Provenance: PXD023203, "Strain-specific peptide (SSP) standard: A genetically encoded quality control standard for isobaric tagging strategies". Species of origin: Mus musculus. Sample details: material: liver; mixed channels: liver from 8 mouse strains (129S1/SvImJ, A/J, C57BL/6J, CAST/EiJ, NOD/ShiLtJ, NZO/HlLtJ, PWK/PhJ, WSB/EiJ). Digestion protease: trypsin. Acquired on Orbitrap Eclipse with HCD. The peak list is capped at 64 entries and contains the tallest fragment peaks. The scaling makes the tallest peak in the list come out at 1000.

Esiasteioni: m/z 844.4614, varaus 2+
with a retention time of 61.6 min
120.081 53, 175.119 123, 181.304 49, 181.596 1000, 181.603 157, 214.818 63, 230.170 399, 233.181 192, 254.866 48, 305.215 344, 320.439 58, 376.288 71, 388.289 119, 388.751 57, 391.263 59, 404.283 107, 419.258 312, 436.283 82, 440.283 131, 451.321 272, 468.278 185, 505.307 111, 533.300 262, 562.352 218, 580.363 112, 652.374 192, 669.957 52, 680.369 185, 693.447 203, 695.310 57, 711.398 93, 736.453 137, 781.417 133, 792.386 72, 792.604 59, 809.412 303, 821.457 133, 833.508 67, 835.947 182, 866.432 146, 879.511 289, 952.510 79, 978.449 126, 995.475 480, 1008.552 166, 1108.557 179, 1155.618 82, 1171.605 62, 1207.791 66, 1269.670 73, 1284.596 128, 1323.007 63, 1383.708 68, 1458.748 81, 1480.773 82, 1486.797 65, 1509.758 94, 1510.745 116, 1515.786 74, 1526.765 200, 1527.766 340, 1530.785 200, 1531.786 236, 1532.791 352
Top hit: [TMTpro]-NNFEGEIT[Formyl]K[TMTpro] (probable, 90%)
Modifications: a TMTpro tag on the N-terminus, formylation on T8 and a TMTpro tag on K9
Calculated monoisotopic mass: 1686.9074 Da
Intensity explained: 44%
Bond coverage: 8 of 8
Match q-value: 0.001
Taxon: Mus musculus
Observed mass: 1686.908 Da
Order not shown by the fragments: none
Explained peaks: Imm-F 120.08, cleaved tag 305.22, a1 391.26, b1 419.26, y1 451.32, a2 505.31, b2 533.30, y2-H2O 562.35, y2 580.36, a3 652.37, b3 680.37, y3 693.45, a4 781.42, b4-NH3 792.39, b4 809.41, parent-NH3 2+ 835.95, b5 866.43, y5 879.51, b6-NH3 978.45, b6 995.48, y6 1008.55, b7 1108.56, y7 1155.62, y8 1269.67